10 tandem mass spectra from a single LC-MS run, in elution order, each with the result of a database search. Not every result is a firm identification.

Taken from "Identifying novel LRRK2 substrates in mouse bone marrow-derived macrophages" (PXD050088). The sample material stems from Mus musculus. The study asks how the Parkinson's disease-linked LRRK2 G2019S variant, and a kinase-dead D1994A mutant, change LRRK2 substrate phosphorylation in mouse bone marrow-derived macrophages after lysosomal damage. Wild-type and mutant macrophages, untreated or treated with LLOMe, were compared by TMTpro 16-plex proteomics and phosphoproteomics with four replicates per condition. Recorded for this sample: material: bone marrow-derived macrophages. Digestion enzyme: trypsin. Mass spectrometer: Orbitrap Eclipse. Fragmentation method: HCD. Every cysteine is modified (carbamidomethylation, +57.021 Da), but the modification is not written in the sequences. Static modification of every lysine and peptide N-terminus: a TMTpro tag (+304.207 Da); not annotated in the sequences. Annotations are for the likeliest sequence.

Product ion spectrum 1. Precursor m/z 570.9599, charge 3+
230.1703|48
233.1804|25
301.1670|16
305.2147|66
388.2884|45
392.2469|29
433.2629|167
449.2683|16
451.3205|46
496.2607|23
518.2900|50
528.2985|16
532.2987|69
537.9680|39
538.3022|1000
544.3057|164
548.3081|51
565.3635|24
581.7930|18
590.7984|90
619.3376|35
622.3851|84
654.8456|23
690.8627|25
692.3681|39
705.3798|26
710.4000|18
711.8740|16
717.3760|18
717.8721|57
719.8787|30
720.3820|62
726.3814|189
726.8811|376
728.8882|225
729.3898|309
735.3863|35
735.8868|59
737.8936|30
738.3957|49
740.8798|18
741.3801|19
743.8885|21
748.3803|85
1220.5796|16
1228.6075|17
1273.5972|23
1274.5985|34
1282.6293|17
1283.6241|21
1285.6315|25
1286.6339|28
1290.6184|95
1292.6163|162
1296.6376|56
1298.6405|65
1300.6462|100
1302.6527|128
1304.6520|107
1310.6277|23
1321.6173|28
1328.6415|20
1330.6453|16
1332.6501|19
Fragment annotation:
m/z 451.3205: y1
m/z 565.3635: y2
m/z 622.3851: y3
m/z 433.2629: y5²⁺
m/z 548.3081: y7²⁺
m/z 392.2469: b1
m/z 449.2683: b2
m/z 518.2900: b3-H3PO4
m/z 619.3376: b4-H3PO4
m/z 748.3803: b5-H3PO4
m/z 496.2607: b7-H3PO4²⁺
m/z 581.7930: b9-H3PO4²⁺
m/z 538.3022: prec-H3PO4³⁺
m/z 305.2147: cleaved tag
Best hit: SGS(ph)TESRGNK
Confidence in the match: firm, 98%

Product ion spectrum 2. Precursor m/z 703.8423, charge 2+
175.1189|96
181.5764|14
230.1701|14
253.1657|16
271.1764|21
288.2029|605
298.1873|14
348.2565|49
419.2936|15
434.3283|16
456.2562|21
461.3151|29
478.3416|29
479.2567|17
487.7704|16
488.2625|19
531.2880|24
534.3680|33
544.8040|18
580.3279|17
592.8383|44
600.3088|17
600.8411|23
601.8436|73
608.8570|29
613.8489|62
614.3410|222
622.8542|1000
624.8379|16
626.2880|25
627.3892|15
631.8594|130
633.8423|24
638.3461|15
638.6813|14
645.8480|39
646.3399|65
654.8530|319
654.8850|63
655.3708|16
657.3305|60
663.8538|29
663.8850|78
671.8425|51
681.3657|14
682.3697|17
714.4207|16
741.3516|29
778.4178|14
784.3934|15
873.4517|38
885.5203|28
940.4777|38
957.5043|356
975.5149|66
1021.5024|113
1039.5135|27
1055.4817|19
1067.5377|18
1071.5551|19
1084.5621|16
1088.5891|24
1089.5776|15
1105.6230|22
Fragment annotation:
m/z 175.1189: y1
m/z 288.2029: y2
m/z 531.2880: y4
m/z 461.3151: b1
m/z 271.1764: y2-NH3
m/z 600.3088: y5-H3PO4
m/z 778.4178: b4-H3PO4
m/z 1021.5024: b6-H3PO4
m/z 1055.4817: b6-CH4SO
m/z 534.3680: a2
m/z 654.8530: prec-H3PO4²⁺
m/z 671.8425: prec-CH4SO²⁺
Best hit: RTM(ox)S(ph)QDLR
Confidence in the match: good, 90%
Alternatives: RT(ph)M(ox)SQDLR - speculative, 10%
The peaks do not settle the modification site.

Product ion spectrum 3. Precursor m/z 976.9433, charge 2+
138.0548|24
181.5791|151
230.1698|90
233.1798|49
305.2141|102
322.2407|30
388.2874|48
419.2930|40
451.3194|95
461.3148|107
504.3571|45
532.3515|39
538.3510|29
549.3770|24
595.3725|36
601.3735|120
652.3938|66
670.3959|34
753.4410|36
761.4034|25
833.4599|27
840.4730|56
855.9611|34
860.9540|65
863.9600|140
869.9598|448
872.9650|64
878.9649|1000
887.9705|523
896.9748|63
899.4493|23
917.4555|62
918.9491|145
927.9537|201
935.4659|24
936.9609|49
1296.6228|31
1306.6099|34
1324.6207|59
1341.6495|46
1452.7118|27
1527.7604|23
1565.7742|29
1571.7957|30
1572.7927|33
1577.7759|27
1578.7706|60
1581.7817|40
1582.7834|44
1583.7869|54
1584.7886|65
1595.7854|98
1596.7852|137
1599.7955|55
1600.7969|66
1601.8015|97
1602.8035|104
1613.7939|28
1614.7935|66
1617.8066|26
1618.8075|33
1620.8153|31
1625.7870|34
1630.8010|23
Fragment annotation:
m/z 451.3194: y1
m/z 538.3510: y2
m/z 595.3725: y3
m/z 652.3938: y4
m/z 753.4410: y5
m/z 840.4730: y6
m/z 461.3148: b1
m/z 532.3515: b2
m/z 601.3735: b3-H3PO4
m/z 761.4034: b4-H3PO4
m/z 504.3571: a2
m/z 927.9537: prec-H3PO4²⁺
m/z 305.2141: cleaved tag
Best hit: RAS(ph)CSS(ph)STGGSK
Confidence in the match: tentative, 40%
Alternatives: RAS(ph)CS(ph)SSTGGSK - speculative, 30%; RAS(ph)CSSS(ph)TGGSK - speculative, 15%; RASCS(ph)S(ph)STGGSK - speculative, 5%
The peaks do not settle the modification site.

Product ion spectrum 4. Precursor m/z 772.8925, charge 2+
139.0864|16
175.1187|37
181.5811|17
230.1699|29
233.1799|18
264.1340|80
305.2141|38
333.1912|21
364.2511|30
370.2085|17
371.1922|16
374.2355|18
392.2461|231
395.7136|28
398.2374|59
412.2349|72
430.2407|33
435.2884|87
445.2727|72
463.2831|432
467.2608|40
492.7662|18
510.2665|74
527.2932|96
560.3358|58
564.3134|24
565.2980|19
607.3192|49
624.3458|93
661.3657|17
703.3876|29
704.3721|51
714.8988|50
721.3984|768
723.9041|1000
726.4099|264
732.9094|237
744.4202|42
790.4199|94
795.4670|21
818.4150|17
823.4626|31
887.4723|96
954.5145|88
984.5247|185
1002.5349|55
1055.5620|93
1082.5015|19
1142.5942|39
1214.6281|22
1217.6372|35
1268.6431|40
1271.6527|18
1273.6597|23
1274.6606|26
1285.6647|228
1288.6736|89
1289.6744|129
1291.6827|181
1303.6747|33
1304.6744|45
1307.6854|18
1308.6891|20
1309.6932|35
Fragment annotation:
m/z 175.1187: y1
m/z 333.1912: y3
m/z 430.2407: y4
m/z 527.2932: y5
m/z 624.3458: y6
m/z 721.3984: y7
m/z 1082.5015: y10
m/z 392.2461: b1
m/z 463.2831: b2
m/z 560.3358: b3
m/z 510.2665: y5-NH3
m/z 607.3192: y6-NH3
m/z 703.3876: y7-H2O
m/z 704.3721: y7-NH3
m/z 790.4199: y8-H3PO4
m/z 395.7136: y8-H3PO4²⁺
m/z 887.4723: y9-H3PO4
m/z 984.5247: y10-H3PO4
m/z 492.7662: y10-H3PO4²⁺
m/z 1055.5620: y11-H3PO4
m/z 445.2727: b2-H2O
m/z 726.4099: b5-H3PO4
m/z 823.4626: b6-H3PO4
m/z 364.2511: a1
m/z 435.2884: a2
m/z 723.9041: prec-H3PO4²⁺
m/z 305.2141: cleaved tag
Best hit: SAPPS(ph)PPPPGTR
Confidence in the match: firm, 99%

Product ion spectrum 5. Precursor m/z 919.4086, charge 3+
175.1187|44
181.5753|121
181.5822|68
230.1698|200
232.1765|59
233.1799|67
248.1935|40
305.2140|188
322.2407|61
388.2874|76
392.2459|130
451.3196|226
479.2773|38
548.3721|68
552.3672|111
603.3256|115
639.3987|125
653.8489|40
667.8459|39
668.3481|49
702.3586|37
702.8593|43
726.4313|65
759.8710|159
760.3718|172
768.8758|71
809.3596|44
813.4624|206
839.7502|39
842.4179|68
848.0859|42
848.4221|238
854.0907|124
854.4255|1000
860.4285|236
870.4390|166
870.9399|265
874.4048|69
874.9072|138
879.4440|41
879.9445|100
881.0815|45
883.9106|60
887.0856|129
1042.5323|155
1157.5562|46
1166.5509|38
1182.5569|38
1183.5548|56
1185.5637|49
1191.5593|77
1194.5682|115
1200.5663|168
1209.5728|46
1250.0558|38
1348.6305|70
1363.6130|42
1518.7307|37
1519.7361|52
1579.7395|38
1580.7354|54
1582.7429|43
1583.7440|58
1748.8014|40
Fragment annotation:
m/z 451.3196: y1
m/z 552.3672: y2
m/z 639.3987: y3
m/z 726.4313: y4
m/z 813.4624: y5
m/z 1042.5323: y8
m/z 1157.5562: y9
m/z 392.2459: b1
m/z 479.2773: b2
m/z 603.3256: b9-H3PO4²⁺
m/z 667.8459: b10-H3PO4²⁺
m/z 305.2140: cleaved tag
m/z 668.3481: b10-H3PO4²⁺ isotope
Best hit: SSLRETTGS(ph)ES(ph)DGGDSSSTK
Confidence in the match: fair, 65%
Alternatives: SSLRETT(ph)GSES(ph)DGGDSSSTK - speculative, 20%; SSLRET(ph)TGSES(ph)DGGDSSSTK - speculative, 15%
The peaks do not settle the modification site.

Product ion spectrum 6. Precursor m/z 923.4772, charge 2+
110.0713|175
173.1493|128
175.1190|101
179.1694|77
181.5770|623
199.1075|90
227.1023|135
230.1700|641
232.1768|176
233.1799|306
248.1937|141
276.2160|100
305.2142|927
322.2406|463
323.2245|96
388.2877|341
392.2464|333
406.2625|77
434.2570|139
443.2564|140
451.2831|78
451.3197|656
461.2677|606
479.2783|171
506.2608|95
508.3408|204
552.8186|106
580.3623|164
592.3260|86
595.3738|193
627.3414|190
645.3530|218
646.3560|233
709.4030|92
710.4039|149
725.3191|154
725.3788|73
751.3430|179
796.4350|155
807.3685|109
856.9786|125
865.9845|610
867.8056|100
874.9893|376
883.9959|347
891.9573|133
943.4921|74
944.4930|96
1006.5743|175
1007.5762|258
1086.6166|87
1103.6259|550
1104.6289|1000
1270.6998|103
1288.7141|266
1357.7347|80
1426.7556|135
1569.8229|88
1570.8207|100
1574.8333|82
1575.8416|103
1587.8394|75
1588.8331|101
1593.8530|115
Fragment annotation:
m/z 451.3197: y1
m/z 580.3623: y2
m/z 709.4030: y3
m/z 796.4350: y4
m/z 1006.5743: y6
m/z 1103.6259: y7
m/z 392.2464: b1
m/z 479.2783: b2
m/z 461.2677: b2-H2O
m/z 645.3530: b4-H3PO4
m/z 725.3191: b4-H2O
m/z 451.2831: a2
m/z 305.2142: cleaved tag
Best hit: SSPS(ph)PPLSEEK
Confidence in the match: fair, 70%
Alternatives: SS(ph)PSPPLSEEK - speculative, 25%
The peaks do not settle the modification site.

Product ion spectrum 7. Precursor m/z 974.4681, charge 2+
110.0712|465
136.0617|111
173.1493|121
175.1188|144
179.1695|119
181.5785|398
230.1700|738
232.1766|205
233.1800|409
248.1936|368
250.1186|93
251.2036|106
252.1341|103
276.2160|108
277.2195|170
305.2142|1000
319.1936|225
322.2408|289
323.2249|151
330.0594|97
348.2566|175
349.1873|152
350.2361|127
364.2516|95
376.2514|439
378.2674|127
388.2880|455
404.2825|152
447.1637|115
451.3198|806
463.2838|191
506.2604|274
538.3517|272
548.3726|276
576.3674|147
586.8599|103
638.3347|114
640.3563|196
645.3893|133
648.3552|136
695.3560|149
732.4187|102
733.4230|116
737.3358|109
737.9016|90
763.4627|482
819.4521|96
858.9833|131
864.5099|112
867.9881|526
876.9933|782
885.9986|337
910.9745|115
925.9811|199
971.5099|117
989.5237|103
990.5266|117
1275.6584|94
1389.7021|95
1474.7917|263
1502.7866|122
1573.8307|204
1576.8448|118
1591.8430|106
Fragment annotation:
m/z 451.3198: y1
m/z 538.3517: y2
m/z 763.4627: y4
m/z 864.5099: y5
m/z 376.2514: b1
m/z 463.2838: b2
m/z 576.3674: b3
m/z 645.3893: b4-H3PO4
m/z 732.4187: b5-H3PO4
m/z 819.4521: b6-H3PO4
m/z 348.2566: a1
m/z 548.3726: a3
m/z 305.2142: cleaved tag
Best hit: ASLS(ph)SSS(ph)TPQSK
Confidence in the match: tentative, 45%
Alternatives: ASLSS(ph)SS(ph)TPQSK - speculative, 20%; ASLS(ph)SSST(ph)PQSK - speculative, 10%; ASLSSS(ph)S(ph)TPQSK - speculative, 10%
The peaks do not settle the modification site.

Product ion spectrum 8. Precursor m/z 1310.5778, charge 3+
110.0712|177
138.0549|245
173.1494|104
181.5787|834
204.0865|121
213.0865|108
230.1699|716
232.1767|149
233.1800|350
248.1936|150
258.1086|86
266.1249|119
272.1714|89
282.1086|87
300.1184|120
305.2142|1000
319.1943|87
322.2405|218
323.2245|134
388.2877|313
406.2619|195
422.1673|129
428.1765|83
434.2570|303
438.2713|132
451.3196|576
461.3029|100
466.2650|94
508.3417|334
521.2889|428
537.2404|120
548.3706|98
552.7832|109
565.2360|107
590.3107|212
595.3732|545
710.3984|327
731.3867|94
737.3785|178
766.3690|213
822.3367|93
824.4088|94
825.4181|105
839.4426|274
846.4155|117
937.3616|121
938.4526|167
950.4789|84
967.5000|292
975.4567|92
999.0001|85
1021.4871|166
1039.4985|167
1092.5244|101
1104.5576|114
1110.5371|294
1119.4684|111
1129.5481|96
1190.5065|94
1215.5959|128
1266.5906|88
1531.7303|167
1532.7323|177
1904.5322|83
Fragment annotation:
m/z 451.3196: y1
m/z 508.3417: y2
m/z 595.3732: y3
m/z 710.3984: y4
m/z 839.4426: y5
m/z 967.5000: y6
m/z 1104.5576: y7
m/z 552.7832: y7²⁺
m/z 1531.7303: y11
m/z 766.3690: y11²⁺
m/z 950.4789: y15²⁺
m/z 999.0001: y16²⁺
m/z 406.2619: b1
m/z 521.2889: b2
m/z 1215.5959: y8-NH3
m/z 590.3107: b3-H3PO4
m/z 737.3785: b4-H3PO4
m/z 824.4088: b5-H3PO4
m/z 938.4526: b6-H3PO4
m/z 1039.4985: b7-H3PO4
m/z 1119.4684: b7-H2O
m/z 1110.5371: b8-H3PO4
m/z 1190.5065: b8-H2O
m/z 213.0865: internal PD
m/z 258.1086: internal QE
m/z 266.1249: internal QH
m/z 282.1086: internal PSD-H2O
m/z 300.1184: internal PSD
m/z 428.1765: internal PSDQ
m/z 466.2650: internal PTGPL
m/z 565.2360: internal PSDQH
m/z 110.0712: immonium H
m/z 305.2142: cleaved tag
m/z 1532.7323: y11 isotope
Best hit: TDS(ph)FSNTASS(ph)PDATSPTGPLPSDQHQEDSGK
Confidence in the match: speculative, 30%
Alternatives: TDS(ph)FSNTASSPDATS(ph)PTGPLPSDQHQEDSGK - speculative, 25%; TDSFS(ph)NTASS(ph)PDATSPTGPLPSDQHQEDSGK - speculative, 15%; TDSFS(ph)NTASSPDATS(ph)PTGPLPSDQHQEDSGK - speculative, 10%
The peaks do not settle the modification site.

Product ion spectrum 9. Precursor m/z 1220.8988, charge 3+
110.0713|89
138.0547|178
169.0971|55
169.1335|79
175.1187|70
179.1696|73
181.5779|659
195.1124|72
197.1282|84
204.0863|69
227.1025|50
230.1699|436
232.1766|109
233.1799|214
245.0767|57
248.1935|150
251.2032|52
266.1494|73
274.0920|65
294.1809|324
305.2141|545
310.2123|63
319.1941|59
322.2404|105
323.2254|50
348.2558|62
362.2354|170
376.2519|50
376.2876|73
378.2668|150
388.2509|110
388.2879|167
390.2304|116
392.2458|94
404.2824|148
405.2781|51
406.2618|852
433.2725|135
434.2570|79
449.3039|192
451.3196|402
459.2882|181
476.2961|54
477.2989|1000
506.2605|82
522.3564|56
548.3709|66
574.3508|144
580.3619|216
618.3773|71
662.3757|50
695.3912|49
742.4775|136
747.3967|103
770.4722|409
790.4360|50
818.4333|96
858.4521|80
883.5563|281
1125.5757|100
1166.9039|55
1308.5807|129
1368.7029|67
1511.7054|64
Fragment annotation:
m/z 451.3196: y1
m/z 580.3619: y2
m/z 695.3912: y3
m/z 858.4521: y4
m/z 406.2618: b1
m/z 477.2989: b2
m/z 574.3508: b3
m/z 770.4722: b5
m/z 883.5563: b6
m/z 1125.5757: y7-CH4SO
m/z 1368.7029: y9-CH4SO
m/z 459.2882: b2-H2O
m/z 378.2668: a1
m/z 449.3039: a2
m/z 742.4775: a5
m/z 266.1494: internal APP
m/z 294.1809: internal PPV
m/z 310.2123: internal PVL
m/z 305.2141: cleaved tag
Best hit: TAPPVLPT(ph)GYDSEEEEESRPM(ox)SYDEK
Confidence in the match: speculative, 30%
Alternatives: TAPPVLPTGYDS(ph)EEEEESRPM(ox)SYDEK - speculative, 15%; TAPPVLPTGY(ph)DSEEEEESRPM(ox)SYDEK - speculative, 15%; TAPPVLPTGYDSEEEEESRPM(ox)S(ph)YDEK - speculative, 15%
The peaks do not settle the modification site.

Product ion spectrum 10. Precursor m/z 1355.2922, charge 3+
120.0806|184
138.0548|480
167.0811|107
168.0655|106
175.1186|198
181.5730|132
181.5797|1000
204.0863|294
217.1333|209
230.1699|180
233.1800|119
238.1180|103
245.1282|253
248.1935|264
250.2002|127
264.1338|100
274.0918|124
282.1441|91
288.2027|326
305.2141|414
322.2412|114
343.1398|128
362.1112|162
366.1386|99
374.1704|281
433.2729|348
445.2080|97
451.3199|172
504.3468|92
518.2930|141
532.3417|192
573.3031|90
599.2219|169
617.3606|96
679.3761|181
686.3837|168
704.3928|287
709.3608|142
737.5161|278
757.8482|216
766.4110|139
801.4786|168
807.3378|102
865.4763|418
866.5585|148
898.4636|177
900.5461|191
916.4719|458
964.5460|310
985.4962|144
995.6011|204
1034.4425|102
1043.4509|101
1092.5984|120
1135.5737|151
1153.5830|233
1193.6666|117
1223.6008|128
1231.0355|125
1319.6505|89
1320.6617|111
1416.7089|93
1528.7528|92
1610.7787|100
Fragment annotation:
m/z 175.1186: y1
m/z 288.2027: y2
m/z 518.2930: y4
m/z 617.3606: y5
m/z 704.3928: y6
m/z 916.4719: y8
m/z 433.2729: b1
m/z 532.3417: b2
m/z 679.3761: b3
m/z 766.4110: b4
m/z 865.4763: b5
m/z 964.5460: b6
m/z 1092.5984: b7
m/z 686.3837: y6-H2O
m/z 898.4636: y8-H2O
m/z 985.4962: y9-H3PO4
m/z 1153.5830: y11-H3PO4
m/z 757.8482: y14-H3PO4²⁺
m/z 801.4786: b5-CH4SO
m/z 900.5461: b6-CH4SO
m/z 1319.6505: b9-NH3
m/z 504.3468: a2
m/z 362.1112: internal PPS(ph)
m/z 374.1704: internal PFE
m/z 445.2080: internal PFEA
m/z 120.0806: immonium F
m/z 305.2141: cleaved tag
m/z 1320.6617: b9-NH3 isotope
Best hit: QVM(ox)SVVQDEESGLPFEAGVEPPS(ph)PAS(ph)PDSVTELR
Confidence in the match: good, 85%